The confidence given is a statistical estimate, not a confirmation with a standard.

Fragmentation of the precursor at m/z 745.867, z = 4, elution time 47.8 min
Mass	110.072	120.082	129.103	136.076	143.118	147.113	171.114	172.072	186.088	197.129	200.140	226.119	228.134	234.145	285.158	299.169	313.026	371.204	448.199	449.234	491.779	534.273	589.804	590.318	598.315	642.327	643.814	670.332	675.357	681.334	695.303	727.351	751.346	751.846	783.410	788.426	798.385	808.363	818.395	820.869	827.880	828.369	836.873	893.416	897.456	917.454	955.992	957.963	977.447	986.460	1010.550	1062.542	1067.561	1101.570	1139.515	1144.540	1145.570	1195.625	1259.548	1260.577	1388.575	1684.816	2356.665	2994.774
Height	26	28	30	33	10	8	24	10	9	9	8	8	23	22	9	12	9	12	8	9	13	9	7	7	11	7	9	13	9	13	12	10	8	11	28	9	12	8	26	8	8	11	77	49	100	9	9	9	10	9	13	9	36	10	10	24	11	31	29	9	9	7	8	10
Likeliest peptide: VAAAHGYLNLGQIGNLEDYYHFYHSK
Estimated confidence: confident, 99%
Other candidates: none
Chemical formula: C138H194N36O39
Share of listed intensity explained: 76%
From protein: Proprotein convertase subtilisin/kexin type 6 (PCSK6, P29122)
Stretches of unproven order: V1-A2, A3-Y7, D18-Y20
Fragment matches:
ion	m/z
y1 +K	147.113
y2 +S	234.145
y3 +H	371.204
y4 +Y	534.273
y5 +F	681.334
y6 +H	818.395
y9 +DYY	1259.548
y10 +E	1388.575
y11++ +L	751.346
y12++ +N	808.363
y13++ +G	836.873
y14++ +I	893.416
b2 +VA	171.114
b7	670.332
b8 +L	783.410
b9 +N	897.456
b9++	449.234
b10 +L	1010.550
b11 +G	1067.561
b12 +Q	1195.625
b12++	598.315
y1-H2O	129.103
y13-H2O++	827.880
y13-NH3++	828.369
y16-NH3++	977.447
b12-NH3++	589.804
b16-NH3++	788.426
a2	143.118
GN internal	172.072
GQ internal	186.088
LN-CO internal	200.140
LN internal	228.134
NLG internal	285.158
LGQ internal	299.169
YHF internal	448.199
H immonium	110.072
F immonium	120.082
Y immonium	136.076
y11++ iso1	751.846

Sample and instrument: Sample organism: Homo sapiens. The peptides result from digestion with trypsin. Fragmentation technique: HCD.